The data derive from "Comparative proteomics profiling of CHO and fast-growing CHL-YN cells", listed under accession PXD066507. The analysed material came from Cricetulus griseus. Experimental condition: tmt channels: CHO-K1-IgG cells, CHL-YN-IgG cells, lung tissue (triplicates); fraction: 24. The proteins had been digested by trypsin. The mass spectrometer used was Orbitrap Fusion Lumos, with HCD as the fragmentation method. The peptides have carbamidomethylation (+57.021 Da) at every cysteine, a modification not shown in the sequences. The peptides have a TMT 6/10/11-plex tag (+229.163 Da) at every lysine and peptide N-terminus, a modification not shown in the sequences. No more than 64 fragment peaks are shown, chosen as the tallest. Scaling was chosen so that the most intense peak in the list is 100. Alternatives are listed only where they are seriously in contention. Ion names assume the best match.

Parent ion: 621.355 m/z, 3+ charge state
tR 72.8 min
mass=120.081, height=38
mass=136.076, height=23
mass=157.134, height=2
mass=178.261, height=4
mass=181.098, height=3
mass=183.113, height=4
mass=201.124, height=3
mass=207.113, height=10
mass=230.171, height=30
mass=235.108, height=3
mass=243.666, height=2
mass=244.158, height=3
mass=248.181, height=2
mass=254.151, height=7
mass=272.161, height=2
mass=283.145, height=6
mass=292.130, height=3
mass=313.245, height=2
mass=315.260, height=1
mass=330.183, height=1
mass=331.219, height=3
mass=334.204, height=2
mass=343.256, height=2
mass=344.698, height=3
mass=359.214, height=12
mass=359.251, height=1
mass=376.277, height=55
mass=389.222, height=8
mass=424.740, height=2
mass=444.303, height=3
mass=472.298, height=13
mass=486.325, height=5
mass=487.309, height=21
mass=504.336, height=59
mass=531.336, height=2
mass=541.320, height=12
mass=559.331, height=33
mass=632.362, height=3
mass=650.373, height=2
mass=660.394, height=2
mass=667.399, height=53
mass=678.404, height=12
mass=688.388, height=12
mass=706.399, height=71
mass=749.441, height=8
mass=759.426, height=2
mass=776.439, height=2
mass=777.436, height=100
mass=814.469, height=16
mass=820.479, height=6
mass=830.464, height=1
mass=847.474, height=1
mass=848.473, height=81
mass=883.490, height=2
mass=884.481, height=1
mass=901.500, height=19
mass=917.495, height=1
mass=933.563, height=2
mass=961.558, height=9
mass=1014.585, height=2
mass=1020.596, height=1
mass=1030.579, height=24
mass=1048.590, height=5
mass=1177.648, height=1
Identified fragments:
  120.081 imm. F
  136.076 imm. Y
  183.113 int. LS-H2O
  201.124 int. LS
  207.113 int. SF-CO
  230.171 whole tag
  235.108 int. SF
  244.158 y2-NH3^2
  254.151 int. ALS-H2O
  272.161 int. ALS
  292.130 int. YQ
  331.219 a1
  334.204 y3^2
  359.214 b1
  359.251 y1-NH3
  376.277 y1
  444.303 a2
  472.298 b2
  486.325 y2-H2O
  487.309 y2-NH3
  504.336 y2
  531.336 a3
  541.320 b3-H2O
  559.331 b3
  650.373 y3-NH3
  667.399 y3
  678.404 a4
  688.388 b4-H2O
  706.399 b4
  749.441 a5
  759.426 b5-H2O
  777.436 b5
  814.469 y4
  820.479 a6
  830.464 b6-H2O
  848.473 b6
  883.490 y5-H2O
  884.481 y5-NH3
  901.500 y5
  933.563 a7
  961.558 b7
  1014.585 y6
  1020.596 a8
  1030.579 b8-H2O
  1048.590 b8
  1177.648 b9-H2O
Likeliest peptide: ELSFAALSFYQK
Confidence in the match: confident, 99%
Other candidates: none
Mods: only the fixed ones
Chemical formula: C83[13C]8H138N16[15N]2O23
Monoisotopic mass: 1861.0391 Da
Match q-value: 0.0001
Observed mass: 1861.043 Da